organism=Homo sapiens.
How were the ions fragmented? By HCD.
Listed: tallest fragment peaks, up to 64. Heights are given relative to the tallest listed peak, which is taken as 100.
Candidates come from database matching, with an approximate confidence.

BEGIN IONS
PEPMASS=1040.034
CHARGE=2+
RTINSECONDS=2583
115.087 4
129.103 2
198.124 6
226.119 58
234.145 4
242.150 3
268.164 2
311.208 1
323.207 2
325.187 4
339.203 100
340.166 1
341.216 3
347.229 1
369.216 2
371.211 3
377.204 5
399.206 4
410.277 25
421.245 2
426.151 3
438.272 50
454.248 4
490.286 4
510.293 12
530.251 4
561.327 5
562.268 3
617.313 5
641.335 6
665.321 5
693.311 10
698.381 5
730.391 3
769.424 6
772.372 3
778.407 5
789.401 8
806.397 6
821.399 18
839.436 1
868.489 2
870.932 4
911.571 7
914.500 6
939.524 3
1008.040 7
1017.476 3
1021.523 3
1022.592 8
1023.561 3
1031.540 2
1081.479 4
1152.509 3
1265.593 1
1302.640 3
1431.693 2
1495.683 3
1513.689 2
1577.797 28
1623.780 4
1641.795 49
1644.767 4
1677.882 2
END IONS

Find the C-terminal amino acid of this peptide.
Lysine, i.e. K.

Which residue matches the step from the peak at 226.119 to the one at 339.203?
For a gap of 113.084, the match is leucine or isoleucine (L/I), with residue mass 113.084.

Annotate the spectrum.
y(3) 377.20, y(4) 490.29, y(5) 561.33, y(6) 698.38, y(7) 769.42, y(8) 868.49, y(9) 939.52, y(12) 1302.64, y(17) 1641.80, y(17)^2 821.40, y(18)^2 870.93, b(2) 226.12, b(3) 339.20, b(4) 438.27, y(1)-H2O 129.10, y(17)-CH4SO 1577.80, y(17)-H2O 1623.78, y(17)-CH4SO^2 789.40, b(4)-NH3 421.25, a(2) 198.12, a(3) 311.21, a(4) 410.28, prec-CH4SO^2 1008.04, int(QL) 242.15, int(QLV) 341.22

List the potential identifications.
PQLVPGGGASEM[Oxidation]AVAHALTEK
How sure: 99%
Could also be: n/a

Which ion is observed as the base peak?
The peak at m/z 339.203 is b(3): the first 3 residues (PQL), charge 1+.

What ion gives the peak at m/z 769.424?
m/z 769.424 = y(7); the last 7 residues (AHALTEK), charge 1+.

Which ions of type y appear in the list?
y3, y4, y5, y6, y7, y8, y9, y12, y17 and y18.

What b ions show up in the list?
b2, b3 and b4.